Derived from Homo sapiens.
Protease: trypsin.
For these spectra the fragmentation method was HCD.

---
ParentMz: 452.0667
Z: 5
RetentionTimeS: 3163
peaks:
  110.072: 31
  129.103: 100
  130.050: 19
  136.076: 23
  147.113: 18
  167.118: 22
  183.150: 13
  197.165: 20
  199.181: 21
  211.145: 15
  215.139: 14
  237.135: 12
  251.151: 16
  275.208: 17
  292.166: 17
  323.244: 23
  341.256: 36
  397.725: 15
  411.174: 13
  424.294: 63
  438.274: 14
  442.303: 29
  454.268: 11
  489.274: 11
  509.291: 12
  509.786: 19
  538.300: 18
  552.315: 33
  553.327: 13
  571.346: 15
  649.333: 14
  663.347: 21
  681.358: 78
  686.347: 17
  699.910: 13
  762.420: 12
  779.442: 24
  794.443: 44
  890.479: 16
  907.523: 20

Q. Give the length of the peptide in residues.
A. 19 amino acid residues.

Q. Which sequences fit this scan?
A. KVITESTVHLIQLLENYKK (confidence 99%)

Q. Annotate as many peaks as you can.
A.
147.11 → y1
275.21 → y2
438.27 → y3
552.32 → y4
681.36 → y5
794.44 → y6
397.73 → y6++
907.52 → y7
454.27 → y7++
699.91 → y11++
341.26 → b3
442.30 → b4
571.35 → b5
129.10 → y1-H2O
663.35 → y5-H2O
509.29 → y8-H2O++
509.79 → y8-NH3++
211.15 → b2-NH3
323.24 → b3-H2O
424.29 → b4-H2O
489.27 → b9-H2O++
215.14 → int IT
237.14 → int VH
251.15 → int HL
292.17 → int YK
110.07 → Imm-H
136.08 → Imm-Y

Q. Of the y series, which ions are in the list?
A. y1, y2, y3, y4, y5, y6, y7 and y11.

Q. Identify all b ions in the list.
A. b3, b4 and b5.